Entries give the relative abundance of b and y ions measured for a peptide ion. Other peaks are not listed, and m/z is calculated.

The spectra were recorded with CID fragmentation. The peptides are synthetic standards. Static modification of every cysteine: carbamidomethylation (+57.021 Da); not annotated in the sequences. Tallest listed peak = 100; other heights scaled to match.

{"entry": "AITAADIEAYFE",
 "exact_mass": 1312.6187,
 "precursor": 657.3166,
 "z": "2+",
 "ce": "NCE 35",
 "peaks": [[185.128,1,"b2"],[286.176,4,"b3"],[295.129,52,"y2"],[357.213,4,"b4"],[428.250,19,"b5"],[458.192,26,"y3"],[529.229,36,"y4"],[543.277,38,"b6"],[771.356,30,"y6"],[785.404,33,"b8"],[856.441,31,"b9"],[886.383,46,"y7"],[957.420,6,"y8"],[1019.504,100,"b10"],[1028.457,7,"y9"],[1129.505,3,"y10"],[1166.573,44,"b11"]]}

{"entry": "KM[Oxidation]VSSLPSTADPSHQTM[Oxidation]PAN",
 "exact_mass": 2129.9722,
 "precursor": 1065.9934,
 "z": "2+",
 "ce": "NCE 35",
 "peaks": [[301.151,1,"y3"],[375.206,1,"b3"],[448.186,2,"y4"],[462.238,1,"b4"],[549.234,3,"y5"],[549.270,3,"b5"],[557.235,1,"y10++"],[567.279,1,"b11++"],[592.754,1,"y11++"],[643.278,1,"y12++"],[659.321,1,"b13++"],[662.354,30,"b6"],[677.292,2,"y6"],[727.851,1,"b14++"],[735.320,1,"y14++"],[759.407,3,"b7"],[791.862,2,"y15++"],[791.880,2,"b15++"],[814.351,6,"y7"],[835.378,1,"y16++"],[842.404,5,"b16++"],[846.439,3,"b8"],[878.894,1,"y17++"],[901.383,3,"y8"],[915.922,49,"b17++"],[928.428,1,"y18++"],[947.487,4,"b9"],[964.448,4,"b18++"],[998.436,87,"y9"],[999.967,50,"b19++"],[1001.946,35,"y19++"],[1018.524,11,"b10"],[1113.463,9,"y10"],[1133.551,100,"b11"],[1184.500,5,"y11"],[1230.604,1,"b12"],[1285.548,4,"y12"],[1317.635,4,"b13"],[1372.580,2,"y13"],[1454.694,9,"b14"],[1469.633,46,"y14"],[1582.717,9,"y15"],[1582.753,9,"b15"],[1669.749,2,"y16"],[1683.801,3,"b16"],[1756.781,3,"y17"],[1830.836,5,"b17"],[1855.849,1,"y18"]]}

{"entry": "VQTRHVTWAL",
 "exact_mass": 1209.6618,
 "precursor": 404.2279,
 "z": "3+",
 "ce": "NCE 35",
 "peaks": [[132.102,100,"y1"],[203.139,14,"y2"],[228.134,2,"b2"],[243.145,1,"b4++"],[311.675,2,"b5++"],[329.182,1,"b3"],[361.209,11,"b6++"],[363.700,1,"y6++"],[389.218,20,"y3"],[411.733,5,"b7++"],[441.751,1,"y7++"],[485.283,1,"b4"],[492.275,5,"y8++"],[504.772,41,"b8++"],[556.304,3,"y9++"],[589.334,1,"y5"],[622.342,1,"b5"],[721.410,2,"b6"],[726.393,1,"y6"],[822.458,1,"b7"],[1008.537,1,"b8"]]}

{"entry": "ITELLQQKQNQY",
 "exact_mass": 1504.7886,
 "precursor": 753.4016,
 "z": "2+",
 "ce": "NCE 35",
 "peaks": [[215.139,1,"b2"],[310.140,4,"y2"],[344.182,7,"b3"],[424.183,5,"y3"],[457.266,14,"b4"],[468.730,1,"y7++"],[525.272,2,"y8++"],[541.814,1,"b9++"],[552.241,10,"y4"],[570.350,13,"b5"],[581.814,3,"y9++"],[598.835,13,"b10++"],[646.336,6,"y10++"],[662.865,100,"b11++"],[680.336,25,"y5"],[696.859,1,"y11++"],[698.408,12,"b6"],[808.395,16,"y6"],[826.467,13,"b7"],[936.453,19,"y7"],[954.562,6,"b8"],[1049.537,9,"y8"],[1082.620,15,"b9"],[1162.621,3,"y9"],[1196.663,13,"b10"],[1291.664,1,"y10"],[1324.722,1,"b11"]]}

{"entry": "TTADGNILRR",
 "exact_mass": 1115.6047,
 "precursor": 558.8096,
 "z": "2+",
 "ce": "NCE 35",
 "peaks": [[175.119,5,"y1"],[203.103,1,"b2"],[274.140,1,"b3"],[331.220,1,"y2"],[336.219,1,"y5++"],[364.730,100,"y6++"],[389.167,1,"b4"],[422.243,5,"y7++"],[444.304,2,"y3"],[446.188,1,"b5"],[457.762,3,"y8++"],[508.286,2,"y9++"],[671.431,1,"y5"],[673.315,1,"b7"],[728.453,1,"y6"],[786.399,1,"b8"],[843.480,1,"y7"],[914.517,1,"y8"],[942.500,5,"b9"]]}

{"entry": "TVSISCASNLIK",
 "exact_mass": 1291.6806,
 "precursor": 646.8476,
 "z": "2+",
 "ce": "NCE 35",
 "peaks": [[201.123,13,"b2"],[260.197,7,"y2"],[288.155,7,"b3"],[323.200,1,"y6++"],[373.281,7,"y3"],[401.239,4,"b4"],[403.215,1,"y7++"],[446.731,5,"y8++"],[487.324,14,"y4"],[488.271,10,"b5"],[503.273,2,"y9++"],[546.790,46,"y10++"],[574.356,17,"y5"],[596.324,2,"y11++"],[648.302,1,"b6"],[719.339,2,"b7"],[805.424,26,"y7"],[806.371,9,"b8"],[892.456,83,"y8"],[920.414,3,"b9"],[1005.540,17,"y9"],[1033.498,9,"b10"],[1092.572,100,"y10"],[1146.582,21,"b11"]]}

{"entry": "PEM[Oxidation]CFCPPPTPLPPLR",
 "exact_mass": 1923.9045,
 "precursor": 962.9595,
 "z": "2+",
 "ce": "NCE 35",
 "peaks": [[288.203,1,"y2"],[374.138,5,"b3"],[385.256,1,"y3"],[482.309,20,"y4"],[494.303,1,"y9++"],[534.169,5,"b4"],[595.393,1,"y5"],[622.845,1,"y11++"],[681.237,6,"b5"],[692.445,15,"y6"],[696.379,1,"y12++"],[776.394,1,"y13++"],[793.493,2,"y7"],[841.268,28,"b6"],[849.912,8,"y14++"],[890.546,5,"y8"],[914.433,2,"y15++"],[938.320,6,"b7"],[987.599,12,"y9"],[1035.373,2,"b8"],[1084.651,100,"y10"],[1132.426,1,"b9"],[1233.474,7,"b10"],[1244.682,21,"y11"],[1330.526,1,"b11"],[1391.750,5,"y12"],[1443.611,14,"b12"],[1540.663,1,"b13"],[1551.781,3,"y13"],[1637.716,1,"b14"],[1698.816,1,"y14"],[1750.800,3,"b15"]]}

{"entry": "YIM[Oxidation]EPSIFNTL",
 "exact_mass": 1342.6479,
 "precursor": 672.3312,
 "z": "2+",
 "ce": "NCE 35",
 "peaks": [[233.150,9,"y2"],[277.155,5,"b2"],[347.193,10,"y3"],[424.190,12,"b3"],[494.261,60,"y4"],[553.233,44,"b4"],[650.285,10,"b5"],[694.377,2,"y6"],[737.317,6,"b6"],[791.430,43,"y7"],[850.401,100,"b7"],[920.472,8,"y8"],[997.470,34,"b8"],[1067.508,1,"y9"],[1111.513,13,"b9"],[1212.561,6,"b10"]]}

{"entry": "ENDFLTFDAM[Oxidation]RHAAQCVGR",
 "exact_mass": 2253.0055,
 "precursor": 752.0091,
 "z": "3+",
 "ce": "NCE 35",
 "peaks": [[232.140,1,"y2"],[244.093,1,"b2"],[246.123,1,"y4++"],[310.153,1,"y5++"],[331.209,1,"y3"],[345.671,1,"y6++"],[359.120,4,"b3"],[381.190,1,"y7++"],[449.719,2,"y8++"],[491.239,4,"y4"],[506.188,3,"b4"],[527.770,4,"y9++"],[601.287,9,"y10++"],[619.272,10,"b5"],[619.298,10,"y5"],[636.806,40,"y11++"],[690.335,17,"y6"],[694.320,26,"y12++"],[720.320,18,"b6"],[747.328,1,"b12++"],[761.372,9,"y7"],[767.854,29,"y13++"],[782.846,7,"b13++"],[818.365,100,"b14++"],[818.378,100,"y14++"],[867.388,2,"b7"],[874.920,60,"y15++"],[882.394,3,"b15++"],[898.431,4,"y8"],[948.454,25,"y16++"],[982.415,2,"b8"],[1005.967,27,"y17++"],[1011.943,1,"b17++"],[1053.452,1,"b9"],[1054.532,1,"y9"],[1062.989,14,"y18++"],[1200.488,1,"b10"],[1201.568,1,"y10"],[1356.589,1,"b11"]]}

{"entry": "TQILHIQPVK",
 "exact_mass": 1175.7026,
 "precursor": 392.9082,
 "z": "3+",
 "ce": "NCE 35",
 "peaks": [[123.594,1,"y2++"],[246.181,3,"y2"],[292.692,1,"y5++"],[353.716,47,"b6++"],[456.282,10,"b4"],[466.272,70,"b8++"],[474.305,27,"y8++"],[515.806,18,"b9++"],[538.335,100,"y9++"],[584.377,65,"y5"],[593.341,26,"b5"],[706.425,3,"b6"],[721.436,36,"y6"],[834.483,19,"b7"],[834.520,19,"y7"],[931.536,1,"b8"],[947.604,1,"y8"],[1030.604,1,"b9"]]}

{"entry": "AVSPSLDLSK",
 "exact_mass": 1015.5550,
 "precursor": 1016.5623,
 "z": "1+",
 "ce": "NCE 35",
 "peaks": [[347.229,4,"y3"],[442.230,1,"b5"],[462.256,19,"y4"],[555.314,4,"b6"],[575.340,9,"y5"],[662.372,5,"y6"],[670.341,12,"b7"],[759.425,100,"y7"],[783.425,19,"b8"],[846.457,88,"y8"],[870.457,16,"b9"],[945.525,3,"y9"]]}